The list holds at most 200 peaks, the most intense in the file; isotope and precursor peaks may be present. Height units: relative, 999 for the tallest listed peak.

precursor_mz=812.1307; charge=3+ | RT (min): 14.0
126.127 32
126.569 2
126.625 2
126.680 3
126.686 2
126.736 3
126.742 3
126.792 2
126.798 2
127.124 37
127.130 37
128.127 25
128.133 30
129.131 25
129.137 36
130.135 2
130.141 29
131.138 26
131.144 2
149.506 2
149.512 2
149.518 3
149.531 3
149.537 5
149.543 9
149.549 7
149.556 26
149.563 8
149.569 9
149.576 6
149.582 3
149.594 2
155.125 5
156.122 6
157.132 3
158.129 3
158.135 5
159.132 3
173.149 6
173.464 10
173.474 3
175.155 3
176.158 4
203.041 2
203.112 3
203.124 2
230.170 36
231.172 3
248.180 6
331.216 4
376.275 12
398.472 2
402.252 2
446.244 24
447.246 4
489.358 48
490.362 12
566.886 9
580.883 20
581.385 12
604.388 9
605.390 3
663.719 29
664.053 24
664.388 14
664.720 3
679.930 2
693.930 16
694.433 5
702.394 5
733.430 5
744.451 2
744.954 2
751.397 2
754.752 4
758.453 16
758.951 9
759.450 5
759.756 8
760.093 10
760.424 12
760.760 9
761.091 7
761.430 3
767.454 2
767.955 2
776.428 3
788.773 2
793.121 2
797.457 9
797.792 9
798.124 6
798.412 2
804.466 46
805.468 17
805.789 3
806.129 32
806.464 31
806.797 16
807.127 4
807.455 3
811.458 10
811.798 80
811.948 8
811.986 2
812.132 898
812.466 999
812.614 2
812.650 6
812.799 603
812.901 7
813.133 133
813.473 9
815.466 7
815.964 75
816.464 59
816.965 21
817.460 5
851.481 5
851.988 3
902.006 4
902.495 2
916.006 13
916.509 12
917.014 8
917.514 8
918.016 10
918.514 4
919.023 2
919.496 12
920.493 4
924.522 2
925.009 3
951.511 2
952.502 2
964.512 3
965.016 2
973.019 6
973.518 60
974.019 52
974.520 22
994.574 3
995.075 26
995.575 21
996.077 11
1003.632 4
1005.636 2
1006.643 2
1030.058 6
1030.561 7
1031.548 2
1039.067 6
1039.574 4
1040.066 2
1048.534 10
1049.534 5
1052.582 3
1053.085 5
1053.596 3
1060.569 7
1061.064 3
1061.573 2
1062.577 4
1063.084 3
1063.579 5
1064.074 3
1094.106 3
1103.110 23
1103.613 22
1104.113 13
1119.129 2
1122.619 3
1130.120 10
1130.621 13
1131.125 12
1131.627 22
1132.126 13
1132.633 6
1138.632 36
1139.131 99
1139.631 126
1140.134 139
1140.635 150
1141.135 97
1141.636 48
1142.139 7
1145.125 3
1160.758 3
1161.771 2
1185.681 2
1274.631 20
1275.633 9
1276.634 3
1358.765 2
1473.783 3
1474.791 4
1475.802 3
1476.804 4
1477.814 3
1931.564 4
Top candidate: (tmt)-TDK(tmt)K(tmt)PEEDAEDLK(tmt)
Probability: 0.99
Modified residues: a TMT 6/10/11-plex tag on the N-terminus, a TMT 6/10/11-plex tag on K3, a TMT 6/10/11-plex tag on K4 and a TMT 6/10/11-plex tag on K13
Chemical formula: C95[13C]16H184N20[15N]4O35
Intensity explained: 74%
Cleavages seen: 11 of 12
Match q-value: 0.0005
From protein: H/ACA ribonucleoprotein complex subunit 2 (CTHT_0063460, G0SEE5)
Protein positions: 228-240
Organism: Chaetomium thermophilum
Order not shown by the fragments: P5-E6
Labelled peaks: y1 at 376.28 | y2 at 489.36 | y3 at 604.39 | y4 at 733.43 | y5 at 804.47 | y6 at 919.50 | y7 at 1048.53 | y9 at 1274.63 | y11²⁺ at 995.08 | y11³⁺ at 663.72 | y12²⁺ at 1052.58 | b1 at 331.22 | b2 at 446.24 | b3²⁺ at 402.25 | b4 at 1160.76 | b4²⁺ at 580.88 | b6²⁺ at 693.93 | b7²⁺ at 758.45 | b8²⁺ at 815.96 | b9²⁺ at 851.48 | b10²⁺ at 916.01 | b11²⁺ at 973.52 | b12²⁺ at 1030.06 | b11-H2O²⁺ at 964.51 | parent-H2O³⁺ at 806.13 | parent³⁺ at 812.13 | tag ion at 230.17 | tag reporter at 126.13 | tag reporter at 127.12 | tag reporter at 127.13 | tag reporter at 128.13 | tag reporter at 128.13 | tag reporter at 129.13 | tag reporter at 129.14 | tag reporter at 130.14 | tag reporter at 130.14 | tag reporter at 131.14 | tag reporter at 131.14 | tag ion 13C at 231.17 | b2 13C at 447.25 | y2 13C at 490.36 | b4²⁺ 13C at 581.39 | y3 13C at 605.39 | y11³⁺ 13C at 664.05 | y11³⁺ 13C2 at 664.39 | y11³⁺ 13C3 at 664.72 | b6²⁺ 13C at 694.43 | b7²⁺ 13C at 758.95 | b7²⁺ 13C2 at 759.45 | y5 13C at 805.47 | parent-H2O³⁺ 13C at 806.46 | parent-H2O³⁺ 13C2 at 806.80 | parent-H2O³⁺ 13C3 at 807.13 | parent³⁺ 13C at 812.47 | parent³⁺ 13C2 at 812.80 | parent³⁺ 13C3 at 813.13 | b8²⁺ 13C at 816.46 | b8²⁺ 13C2 at 816.97 | b8²⁺ 13C3 at 817.46 | b9²⁺ 13C at 851.99 | b10²⁺ 13C at 916.51 | b10²⁺ 13C2 at 917.01 | b10²⁺ 13C3 at 917.51 | y6 13C at 920.49 | b11-H2O²⁺ 13C at 965.02 | b11²⁺ 13C at 974.02 | b11²⁺ 13C2 at 974.52 | y11²⁺ 13C at 995.58 | y11²⁺ 13C2 at 996.08 | b12²⁺ 13C at 1030.56 | y7 13C at 1049.53 | y12²⁺ 13C at 1053.09 | y12²⁺ 13C2 at 1053.60 | b4 13C at 1161.77 | y9 13C at 1275.63 | y9 13C2 at 1276.63

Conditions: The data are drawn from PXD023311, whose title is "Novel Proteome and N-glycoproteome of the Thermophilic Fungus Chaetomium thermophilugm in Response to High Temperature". Biological source: Thermochaetoides thermophila. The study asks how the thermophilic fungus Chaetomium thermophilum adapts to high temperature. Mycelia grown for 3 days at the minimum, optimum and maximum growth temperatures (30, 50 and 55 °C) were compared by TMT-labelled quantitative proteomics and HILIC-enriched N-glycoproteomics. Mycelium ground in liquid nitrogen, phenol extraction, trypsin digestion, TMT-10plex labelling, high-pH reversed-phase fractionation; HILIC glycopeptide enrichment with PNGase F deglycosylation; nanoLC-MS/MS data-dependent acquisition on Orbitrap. The sample: strain: CGMCC 3.17990; material: mycelium; medium: CCM medium; time: 3 days growth; temperature: 30, 50 and 55 °C mixed in one TMT set; fraction: 5. The protease used was trypsin. The spectra come from Q Exactive Plus, and fragmentation was by HCD.